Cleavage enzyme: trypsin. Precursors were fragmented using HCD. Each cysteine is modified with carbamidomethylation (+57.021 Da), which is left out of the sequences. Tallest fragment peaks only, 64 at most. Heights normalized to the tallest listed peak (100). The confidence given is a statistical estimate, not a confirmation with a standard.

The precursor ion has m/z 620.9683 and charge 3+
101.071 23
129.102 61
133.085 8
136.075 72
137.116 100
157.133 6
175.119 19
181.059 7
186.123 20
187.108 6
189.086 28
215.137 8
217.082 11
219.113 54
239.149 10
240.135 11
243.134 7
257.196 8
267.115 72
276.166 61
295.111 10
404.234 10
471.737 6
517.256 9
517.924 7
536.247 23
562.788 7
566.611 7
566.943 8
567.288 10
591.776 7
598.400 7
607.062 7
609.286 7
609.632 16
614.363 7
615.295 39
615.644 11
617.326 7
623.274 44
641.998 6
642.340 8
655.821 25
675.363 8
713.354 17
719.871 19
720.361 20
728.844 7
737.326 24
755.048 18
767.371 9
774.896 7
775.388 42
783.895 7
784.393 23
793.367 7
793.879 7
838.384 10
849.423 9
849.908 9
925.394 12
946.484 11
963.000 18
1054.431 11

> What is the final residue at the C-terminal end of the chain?
Arginine, written R.

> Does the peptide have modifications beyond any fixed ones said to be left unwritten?
No.

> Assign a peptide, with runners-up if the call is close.
YMQKKKESTNSMETR 0.99

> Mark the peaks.
imm(Q)	101.07
imm(Y)	136.08
y1	175.12
int. ST	189.09
int. ES	217.08
int. KK	257.20
a2	267.12
y2	276.17
b2	295.11
b6 2+	404.23
y4	536.25
b9 2+	562.79
y14 3+	566.61
y14 3+ 13C	566.94
y10 2+	591.78
p-NH3 3+	615.30
y5	623.27
y11 2+	655.82
y12 2+	719.87
b12 2+	728.84
y6	737.33
y13-H2O 2+	774.90
y13-NH3 2+	775.39
y13 2+	783.90
b13 2+	793.37
y7	838.38
y14 2+	849.42
y8	925.39
y9	1054.43